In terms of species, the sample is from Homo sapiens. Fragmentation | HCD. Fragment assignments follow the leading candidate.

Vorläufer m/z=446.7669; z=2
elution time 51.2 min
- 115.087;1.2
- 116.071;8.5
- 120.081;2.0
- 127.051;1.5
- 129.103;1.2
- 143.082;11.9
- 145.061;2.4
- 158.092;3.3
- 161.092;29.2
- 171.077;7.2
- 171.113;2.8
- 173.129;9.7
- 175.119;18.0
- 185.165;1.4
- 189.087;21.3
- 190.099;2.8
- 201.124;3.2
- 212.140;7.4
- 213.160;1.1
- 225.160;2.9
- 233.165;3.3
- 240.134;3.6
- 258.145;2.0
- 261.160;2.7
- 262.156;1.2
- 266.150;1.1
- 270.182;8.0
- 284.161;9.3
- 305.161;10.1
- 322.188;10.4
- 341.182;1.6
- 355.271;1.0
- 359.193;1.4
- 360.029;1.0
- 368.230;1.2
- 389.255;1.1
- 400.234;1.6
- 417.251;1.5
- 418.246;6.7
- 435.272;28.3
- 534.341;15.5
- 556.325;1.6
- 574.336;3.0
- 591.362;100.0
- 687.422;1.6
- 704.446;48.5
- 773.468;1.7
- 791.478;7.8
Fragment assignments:
- y1, 175.119
- y2, 322.188
- y3, 435.272
- y4, 534.341
- y5, 591.362
- y6, 704.446
- y7, 791.478
- b2, 189.087
- b4, 359.193
- y1-NH3, 158.092
- y2-NH3, 305.161
- y3-NH3, 418.246
- y5-NH3, 574.336
- y6-NH3, 687.422
- y7-H2O, 773.468
- b2-H2O, 171.077
- b3-H2O, 284.161
- b4-H2O, 341.182
- a2, 161.092
- LG internal, 171.113
- SL-CO internal, 173.129
- VL-CO internal, 185.165
- SL internal, 201.124
- VL internal, 213.160
- LF-CO internal, 233.165
- SLG-H2O internal, 240.134
- SLG internal, 258.145
- LF internal, 261.160
- LGV internal, 270.182
- GVLF internal, 417.251
- immonium F, 120.081
Rank 1: TSLGVLFR (almost certain, 99%)
Formula: C41H69N11O11 | Theoretical neutral mass: 891.5178 Da | Backbone bonds with an ion: 7 of 7 | Taxon: Homo sapiens | Order not shown by the fragments: none